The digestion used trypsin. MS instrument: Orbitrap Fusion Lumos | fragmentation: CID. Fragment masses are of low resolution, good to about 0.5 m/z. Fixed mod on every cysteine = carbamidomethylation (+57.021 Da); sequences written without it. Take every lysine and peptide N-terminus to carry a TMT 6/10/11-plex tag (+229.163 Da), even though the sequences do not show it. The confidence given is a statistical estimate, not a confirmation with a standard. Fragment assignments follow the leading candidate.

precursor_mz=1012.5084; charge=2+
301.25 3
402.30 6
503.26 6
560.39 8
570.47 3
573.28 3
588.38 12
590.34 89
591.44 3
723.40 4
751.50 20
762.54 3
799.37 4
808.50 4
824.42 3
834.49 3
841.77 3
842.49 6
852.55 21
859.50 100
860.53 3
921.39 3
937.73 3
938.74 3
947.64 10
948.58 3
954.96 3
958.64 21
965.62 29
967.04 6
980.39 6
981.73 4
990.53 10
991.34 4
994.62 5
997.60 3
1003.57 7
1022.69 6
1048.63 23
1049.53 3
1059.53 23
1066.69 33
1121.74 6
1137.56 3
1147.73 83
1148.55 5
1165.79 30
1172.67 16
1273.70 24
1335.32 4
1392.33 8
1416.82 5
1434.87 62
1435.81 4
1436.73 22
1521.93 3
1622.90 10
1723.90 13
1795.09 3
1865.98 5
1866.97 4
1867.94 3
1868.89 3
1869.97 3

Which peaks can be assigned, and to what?
503.26 → y4
590.34 → y5 +S
762.54 → y7 +GD
859.50 → y8 +P
958.64 → y9 +V
1059.53 → y10 +T
1172.67 → y11 +L
1273.70 → y12 +T
1436.73 → y13 +Y
1622.90 → y14 +W
1723.90 → y15 +T
301.25 → b1 +A
402.30 → b2 +T
588.38 → b3 +W
751.50 → b4 +Y
852.55 → b5 +T
965.62 → b6 +L
1066.69 → b7 +T
1165.79 → b8 +V
1434.87 → b11 +PGD
1521.93 → b12 +S
573.28 → y5-NH3
842.49 → y8-NH3
570.47 → b3-H2O
834.49 → b5-H2O
947.64 → b6-H2O
1048.63 → b7-H2O
1147.73 → b8-H2O
1416.82 → b11-H2O
560.39 → a3
723.40 → a4
937.73 → a6
1003.57 → parent-H2O++
591.44 → y5 isotope
860.53 → y8 isotope
1049.53 → b7-H2O isotope
1148.55 → b8-H2O isotope
1435.81 → b11 isotope

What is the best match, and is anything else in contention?
#1 ATWYTLTVPGDSPCAR (prob. 99%)

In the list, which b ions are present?
b1, b2, b3, b4, b5, b6, b7, b8, b11 and b12.

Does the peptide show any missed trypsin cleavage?
Missed cleavages: none.

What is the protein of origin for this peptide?
Rab9 effector protein with kelch motifs (RABEPK, Q7Z6M1), residues 16 to 31.

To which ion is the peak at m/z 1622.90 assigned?
The ion y14 gives the peak at m/z 1622.90; it corresponds to the last 14 residues (WYTLTVPGDSPCAR), charge 1+.